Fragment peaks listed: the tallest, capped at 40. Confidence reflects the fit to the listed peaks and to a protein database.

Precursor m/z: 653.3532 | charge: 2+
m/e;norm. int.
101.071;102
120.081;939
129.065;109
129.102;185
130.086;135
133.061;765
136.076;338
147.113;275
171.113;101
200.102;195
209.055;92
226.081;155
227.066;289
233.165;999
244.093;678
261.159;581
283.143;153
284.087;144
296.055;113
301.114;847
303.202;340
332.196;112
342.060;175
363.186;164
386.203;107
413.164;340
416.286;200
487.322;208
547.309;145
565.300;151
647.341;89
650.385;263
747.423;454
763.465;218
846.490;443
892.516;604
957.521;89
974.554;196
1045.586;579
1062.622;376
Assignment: DQGIELYAIGVK (very high)
Mods: none
Formula: C59H96N14O19
Calculated monoisotopic mass: 1304.6976 Da
Share of listed intensity explained: 48%
Bonds covered: 9 of 11
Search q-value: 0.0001
Protein: Collagen alpha-1(XII) chain (col12a1a, A0AB32TBL0)
Protein positions: 1322-1333
Protein's organism: Danio rerio
Residues the ladder does not order: D1-Q2, G10-V11
Peak annotations: {"101.07": "immonium Q", "129.10": "y1-H2O", "130.09": "y1-NH3", "136.08": "immonium Y", "147.11": "y1", "171.11": "int GI", "226.08": "b2-H2O", "227.07": "b2-NH3", "244.09": "b2", "284.09": "b3-NH3", "301.11": "b3", "303.20": "y3", "416.29": "y4", "487.32": "y5", "650.39": "y6", "763.47": "y7", "892.52": "y8", "1045.59": "y10-NH3", "1062.62": "y10"}

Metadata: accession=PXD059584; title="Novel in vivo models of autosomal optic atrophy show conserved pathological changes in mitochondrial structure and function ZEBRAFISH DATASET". Sample from Danio rerio. The study tests how loss of Opa1, the gene behind autosomal optic atrophy, affects mitochondrial proteins in vivo, using zebrafish opa1 crispant larvae. Heads of opa1 crispant and buffer-injected control larvae at about 123 hours post fertilisation were compared by label-free proteomics. Conditions of this sample: material: larval heads. Proteins were subjected to digestion with trypsin. The peptides were measured on Q Exactive. Where isotope peaks gave a fragment's charge, it was converted to its singly charged m/z.